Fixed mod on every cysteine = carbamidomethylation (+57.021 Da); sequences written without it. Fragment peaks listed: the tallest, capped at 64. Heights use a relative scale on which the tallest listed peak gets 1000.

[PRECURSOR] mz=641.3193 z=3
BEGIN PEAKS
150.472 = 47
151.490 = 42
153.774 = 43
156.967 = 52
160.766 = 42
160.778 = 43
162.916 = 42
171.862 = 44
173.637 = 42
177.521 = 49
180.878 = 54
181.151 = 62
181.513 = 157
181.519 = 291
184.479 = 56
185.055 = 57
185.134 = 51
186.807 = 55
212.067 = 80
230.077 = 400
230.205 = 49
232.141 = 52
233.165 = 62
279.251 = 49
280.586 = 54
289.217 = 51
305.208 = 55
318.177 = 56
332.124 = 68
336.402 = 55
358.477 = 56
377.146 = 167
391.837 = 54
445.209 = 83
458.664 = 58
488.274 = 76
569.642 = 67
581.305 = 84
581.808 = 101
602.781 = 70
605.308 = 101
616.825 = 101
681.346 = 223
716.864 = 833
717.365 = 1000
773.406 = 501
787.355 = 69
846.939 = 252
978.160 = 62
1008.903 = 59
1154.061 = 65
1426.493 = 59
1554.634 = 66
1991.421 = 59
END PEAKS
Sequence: DNFLAEAADRTLLEMGR [0.99]
Mods: none; Chemical formula: C81H132N24O28S; Calculated monoisotopic mass: 1920.9364 Da; Backbone bonds with an ion: 10 of 16; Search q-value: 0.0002; Species: Chlamydomonas reinhardtii; Observed mass: 1920.936 Da
Fragment ions:
717.365,y13++ iso1
716.864,y13++
773.406,y14++
230.077,b2
846.939,y15++
681.346,y12++
377.146,b3
605.308,y5
581.808,y10++ iso1
616.825,y11++
581.305,y10++
212.067,b2-H2O
488.274,y8++
602.781,b11++
232.141,y2

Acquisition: Species: Chlamydomonas reinhardtii. The sample: strain: CC-4422 (dhc1b-3, mt+); genotype: dhc1b-3 temperature-sensitive dynein-2 heavy chain mutant; material: cilia; treatment: 34 °C for 10 hours, in situ DSSO cross-linking; medium: Tris-acetate-phosphate (TAP); extract: DSSO cross-linked peptides, size exclusion chromatography fraction; fraction: SEC C4. The digestion used trypsin. Data acquired on Orbitrap Eclipse.